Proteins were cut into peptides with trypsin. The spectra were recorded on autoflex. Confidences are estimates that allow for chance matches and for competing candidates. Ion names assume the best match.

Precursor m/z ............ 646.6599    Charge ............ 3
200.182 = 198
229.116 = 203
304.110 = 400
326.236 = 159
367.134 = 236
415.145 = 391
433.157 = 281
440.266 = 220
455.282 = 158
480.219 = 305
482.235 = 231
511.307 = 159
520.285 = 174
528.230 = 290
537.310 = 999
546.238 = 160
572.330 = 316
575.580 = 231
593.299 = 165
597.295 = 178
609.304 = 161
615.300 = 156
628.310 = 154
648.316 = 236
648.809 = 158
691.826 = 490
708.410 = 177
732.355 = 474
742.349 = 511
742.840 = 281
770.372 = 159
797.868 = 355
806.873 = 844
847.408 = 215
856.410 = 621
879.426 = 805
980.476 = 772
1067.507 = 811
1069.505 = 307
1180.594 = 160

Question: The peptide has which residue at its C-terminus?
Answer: Arginine, written R.

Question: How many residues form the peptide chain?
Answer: It contains 16 residues.

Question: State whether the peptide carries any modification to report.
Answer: Modified: yes (carbamidomethylation on C12).

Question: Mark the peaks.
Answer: internal-VE = 229.116, internal-ETSD = 433.157, b4 = 455.282, y7-NH3++ = 482.235, y4 = 572.330, y10++ = 648.316, y11++ = 691.826, y5 = 732.355, y12++ = 742.349, y13-H2O++ = 797.868, y13++ = 806.873, y14-H2O++ = 847.408, y14++ = 856.410, y6 = 879.426, y7 = 980.476, y8 = 1067.507, y9 = 1180.594

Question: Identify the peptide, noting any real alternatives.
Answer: LLVETSDLSTFC(cam)FHLR (confident, 99%)
Likely interfering peptide: DNHLLGTFDLTGIPPAPR, 3+, precursor 645.34. Ions: b3 = 367.134, b4 = 480.219, y5 = 537.310, b5 = 593.299